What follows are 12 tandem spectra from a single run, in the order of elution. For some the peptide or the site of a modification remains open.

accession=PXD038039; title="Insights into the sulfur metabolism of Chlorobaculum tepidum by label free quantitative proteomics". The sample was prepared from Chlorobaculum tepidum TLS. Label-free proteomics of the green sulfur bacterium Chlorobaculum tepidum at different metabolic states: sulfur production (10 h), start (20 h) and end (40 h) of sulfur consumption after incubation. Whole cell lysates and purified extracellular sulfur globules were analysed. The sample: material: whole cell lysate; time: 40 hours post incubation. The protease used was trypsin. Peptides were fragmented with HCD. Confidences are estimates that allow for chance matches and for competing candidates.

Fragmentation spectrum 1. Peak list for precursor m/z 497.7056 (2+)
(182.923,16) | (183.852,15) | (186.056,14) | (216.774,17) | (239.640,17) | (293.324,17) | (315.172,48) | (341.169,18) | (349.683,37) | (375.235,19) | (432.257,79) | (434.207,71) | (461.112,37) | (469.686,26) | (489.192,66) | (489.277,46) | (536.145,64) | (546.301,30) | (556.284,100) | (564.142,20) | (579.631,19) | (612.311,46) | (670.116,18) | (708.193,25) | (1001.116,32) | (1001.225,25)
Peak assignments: no assignments
Interpretation: none found

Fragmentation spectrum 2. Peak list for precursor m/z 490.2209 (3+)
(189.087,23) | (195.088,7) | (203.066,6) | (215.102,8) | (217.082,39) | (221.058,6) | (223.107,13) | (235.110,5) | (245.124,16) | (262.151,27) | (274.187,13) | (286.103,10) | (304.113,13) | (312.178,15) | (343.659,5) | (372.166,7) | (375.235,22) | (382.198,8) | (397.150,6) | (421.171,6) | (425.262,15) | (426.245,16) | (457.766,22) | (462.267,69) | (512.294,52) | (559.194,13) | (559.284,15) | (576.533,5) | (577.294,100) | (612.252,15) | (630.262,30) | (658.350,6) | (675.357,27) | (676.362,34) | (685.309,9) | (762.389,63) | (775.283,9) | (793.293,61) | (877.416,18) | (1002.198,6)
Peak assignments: no assignments
Interpretation: unknown

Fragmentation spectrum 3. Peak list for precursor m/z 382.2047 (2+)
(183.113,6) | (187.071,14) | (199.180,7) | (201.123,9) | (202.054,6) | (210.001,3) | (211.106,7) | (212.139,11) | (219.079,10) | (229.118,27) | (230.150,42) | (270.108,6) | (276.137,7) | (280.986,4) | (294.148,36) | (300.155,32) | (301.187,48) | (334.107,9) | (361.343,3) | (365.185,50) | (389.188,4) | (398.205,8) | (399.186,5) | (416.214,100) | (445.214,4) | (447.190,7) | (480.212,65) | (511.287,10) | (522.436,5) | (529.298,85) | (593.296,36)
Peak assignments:
  294.15 y2
  365.19 y3
  480.21 y4
  593.30 y5
  230.15 y2-CH4SO
  276.14 y2-H2O
  301.19 y3-CH4SO
  416.21 y4-CH4SO
  529.30 y5-CH4SO
  300.16 int. IDA
  334.11 int. DAM(ox)
  447.19 int. IDAM(ox)
Interpretation: GLIDAM(ox)K
ID confidence: highly likely
Mods: oxidation on M6
Elemental formula: C32H58N8O11S
Backbone bonds with an ion: 4 of 6
Protein match: 4-hydroxy-tetrahydrodipicolinate synthase (dapA, Q8KC06)
Order not fixed by the main ion series: G1-L2, M6-K7

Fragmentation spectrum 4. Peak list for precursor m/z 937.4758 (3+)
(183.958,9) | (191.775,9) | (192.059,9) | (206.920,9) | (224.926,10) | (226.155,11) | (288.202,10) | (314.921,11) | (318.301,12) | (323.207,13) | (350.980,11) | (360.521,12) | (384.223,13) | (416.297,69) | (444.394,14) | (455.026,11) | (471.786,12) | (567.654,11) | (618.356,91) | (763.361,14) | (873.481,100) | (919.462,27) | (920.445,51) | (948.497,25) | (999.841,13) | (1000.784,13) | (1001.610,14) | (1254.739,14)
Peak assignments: no assignments
Interpretation: no peptide assigned

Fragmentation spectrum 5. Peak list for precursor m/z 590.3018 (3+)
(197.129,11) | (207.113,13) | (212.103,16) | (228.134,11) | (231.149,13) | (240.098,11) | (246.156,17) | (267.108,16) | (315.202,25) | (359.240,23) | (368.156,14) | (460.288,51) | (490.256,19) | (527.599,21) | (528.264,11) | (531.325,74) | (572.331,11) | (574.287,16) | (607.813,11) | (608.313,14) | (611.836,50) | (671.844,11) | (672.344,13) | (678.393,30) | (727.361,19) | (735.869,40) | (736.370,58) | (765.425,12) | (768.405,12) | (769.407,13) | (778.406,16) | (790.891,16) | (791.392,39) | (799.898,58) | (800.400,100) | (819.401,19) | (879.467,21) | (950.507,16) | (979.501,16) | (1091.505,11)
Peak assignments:
  608.31 y5
  879.47 y8
  950.51 y9
  819.40 b7
  197.13 b2-CH4SO
  607.81 b12-H2O^2
  791.39 a7
Interpretation: M(ox)LTAEEKAAVTAFWGK
ID confidence: less likely

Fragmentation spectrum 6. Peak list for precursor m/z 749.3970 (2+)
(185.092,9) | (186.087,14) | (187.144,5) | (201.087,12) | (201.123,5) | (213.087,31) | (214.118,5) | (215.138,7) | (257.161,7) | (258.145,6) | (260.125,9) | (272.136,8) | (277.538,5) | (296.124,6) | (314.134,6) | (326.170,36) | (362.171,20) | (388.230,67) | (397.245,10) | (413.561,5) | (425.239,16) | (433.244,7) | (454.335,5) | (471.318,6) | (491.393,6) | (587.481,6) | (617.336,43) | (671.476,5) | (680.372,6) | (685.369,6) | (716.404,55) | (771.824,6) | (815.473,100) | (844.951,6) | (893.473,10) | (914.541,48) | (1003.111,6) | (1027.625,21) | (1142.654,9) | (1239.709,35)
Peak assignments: no assignments
Interpretation: no reliable match
Several fragments fit a peptide of similar m/z: SATPDLVVVGNAISR, charge 2, m/z 749.91; its peaks: b3 260.13, y6 617.34, y7 716.40, y8 815.47, y9 914.54, y10 1027.63, y11 1142.65, y12 1239.71

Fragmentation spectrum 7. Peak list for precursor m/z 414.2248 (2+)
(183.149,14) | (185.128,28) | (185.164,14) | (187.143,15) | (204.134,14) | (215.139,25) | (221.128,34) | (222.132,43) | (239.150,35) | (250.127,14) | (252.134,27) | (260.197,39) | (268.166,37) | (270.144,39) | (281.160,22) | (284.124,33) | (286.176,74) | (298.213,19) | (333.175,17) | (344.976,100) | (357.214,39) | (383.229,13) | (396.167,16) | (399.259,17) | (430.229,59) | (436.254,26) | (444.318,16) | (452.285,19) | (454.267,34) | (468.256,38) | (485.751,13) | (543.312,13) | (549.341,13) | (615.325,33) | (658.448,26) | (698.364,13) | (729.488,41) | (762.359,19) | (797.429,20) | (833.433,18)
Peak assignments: no assignments
Interpretation: no reliable match

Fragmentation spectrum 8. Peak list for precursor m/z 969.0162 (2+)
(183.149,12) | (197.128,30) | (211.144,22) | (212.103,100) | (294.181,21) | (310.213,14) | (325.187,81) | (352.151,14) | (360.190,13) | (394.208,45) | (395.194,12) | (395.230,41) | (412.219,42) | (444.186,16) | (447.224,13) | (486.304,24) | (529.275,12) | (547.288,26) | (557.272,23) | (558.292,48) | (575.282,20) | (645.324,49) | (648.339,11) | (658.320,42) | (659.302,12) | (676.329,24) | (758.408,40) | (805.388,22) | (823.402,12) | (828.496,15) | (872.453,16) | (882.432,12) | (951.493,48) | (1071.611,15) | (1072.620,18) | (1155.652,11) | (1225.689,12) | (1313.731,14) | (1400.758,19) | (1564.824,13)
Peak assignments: no assignments
Interpretation: no peptide assigned

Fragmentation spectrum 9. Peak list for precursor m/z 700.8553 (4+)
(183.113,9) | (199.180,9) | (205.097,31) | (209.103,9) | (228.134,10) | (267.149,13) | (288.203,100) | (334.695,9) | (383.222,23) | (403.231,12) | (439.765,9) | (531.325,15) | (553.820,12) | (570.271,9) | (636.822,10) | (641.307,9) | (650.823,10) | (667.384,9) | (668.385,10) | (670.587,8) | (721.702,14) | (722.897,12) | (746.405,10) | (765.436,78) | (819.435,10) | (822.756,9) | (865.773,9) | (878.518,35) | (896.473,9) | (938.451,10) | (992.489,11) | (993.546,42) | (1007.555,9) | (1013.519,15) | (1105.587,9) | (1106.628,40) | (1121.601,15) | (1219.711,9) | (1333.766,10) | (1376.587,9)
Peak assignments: no assignments
Interpretation: none found
Several fragments fit a peptide of similar m/z: GFMTTVHAYTNDQNILDLPHKDLR, charge 4, m/z 700.60; its peaks: b2 205.10, y2 288.20, y3 403.23, y4 531.33, y5 668.39, y6 765.44, y7 878.52, y8 993.55, y9 1106.63, y10 1219.71, y11 1333.77

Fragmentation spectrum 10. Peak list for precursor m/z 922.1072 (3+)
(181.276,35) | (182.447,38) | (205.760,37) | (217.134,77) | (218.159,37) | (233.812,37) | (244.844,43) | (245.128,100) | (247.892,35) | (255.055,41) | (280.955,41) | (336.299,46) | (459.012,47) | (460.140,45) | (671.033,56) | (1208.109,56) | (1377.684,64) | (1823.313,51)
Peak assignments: no assignments
Interpretation: not identified

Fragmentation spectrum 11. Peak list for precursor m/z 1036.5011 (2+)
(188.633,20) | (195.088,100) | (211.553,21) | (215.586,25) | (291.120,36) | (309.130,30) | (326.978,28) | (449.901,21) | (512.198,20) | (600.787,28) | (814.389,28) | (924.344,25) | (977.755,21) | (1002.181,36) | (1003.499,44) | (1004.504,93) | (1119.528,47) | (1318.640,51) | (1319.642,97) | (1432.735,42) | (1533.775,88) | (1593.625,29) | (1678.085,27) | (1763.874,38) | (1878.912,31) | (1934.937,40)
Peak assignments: no assignments
Interpretation: no peptide assigned

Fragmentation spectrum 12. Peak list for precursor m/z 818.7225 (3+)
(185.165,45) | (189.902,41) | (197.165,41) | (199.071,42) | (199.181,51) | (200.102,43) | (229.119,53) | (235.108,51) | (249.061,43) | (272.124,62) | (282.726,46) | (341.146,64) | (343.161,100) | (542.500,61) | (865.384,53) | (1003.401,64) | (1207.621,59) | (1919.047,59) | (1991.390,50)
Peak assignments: no assignments
Interpretation: unassigned